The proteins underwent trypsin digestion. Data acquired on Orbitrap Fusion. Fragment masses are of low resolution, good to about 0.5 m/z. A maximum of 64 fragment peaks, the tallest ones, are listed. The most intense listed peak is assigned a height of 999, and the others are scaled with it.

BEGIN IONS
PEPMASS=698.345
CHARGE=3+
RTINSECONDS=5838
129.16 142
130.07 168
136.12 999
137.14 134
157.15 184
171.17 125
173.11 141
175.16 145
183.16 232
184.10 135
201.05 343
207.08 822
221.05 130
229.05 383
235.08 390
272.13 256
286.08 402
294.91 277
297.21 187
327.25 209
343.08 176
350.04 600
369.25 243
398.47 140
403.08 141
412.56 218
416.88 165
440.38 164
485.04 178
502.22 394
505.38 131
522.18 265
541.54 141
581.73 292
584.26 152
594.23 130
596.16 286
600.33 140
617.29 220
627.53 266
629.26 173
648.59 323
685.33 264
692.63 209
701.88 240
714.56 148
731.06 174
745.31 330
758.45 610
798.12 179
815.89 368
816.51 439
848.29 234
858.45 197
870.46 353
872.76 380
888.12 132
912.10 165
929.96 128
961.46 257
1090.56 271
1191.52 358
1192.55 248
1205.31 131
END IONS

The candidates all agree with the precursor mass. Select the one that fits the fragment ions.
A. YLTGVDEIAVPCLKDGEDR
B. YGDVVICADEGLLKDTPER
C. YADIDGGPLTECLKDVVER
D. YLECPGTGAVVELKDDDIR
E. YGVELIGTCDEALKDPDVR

Chosen: C (YADIDGGPLTECLKDVVER). b and y ions that find a matching peak: 3 for A, 7 for B, 17 for C, 5 for D and 4 for E.

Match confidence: very strong, 99%
Peak labels:
  136.12 immonium Y
  175.16 y1
  207.08 a2
  235.08 b2
  286.08 y2-H2O
  350.04 b3
  403.08 y3
  502.22 y4
  596.16 y10^2
  617.29 y5
  745.31 y6
  758.45 y14^2
  815.89 y15^2
  858.45 y7
  872.76 y16^2
  929.96 y17^2
  961.46 y8
  1090.56 y9
  1191.52 y10
  1192.55 y10+i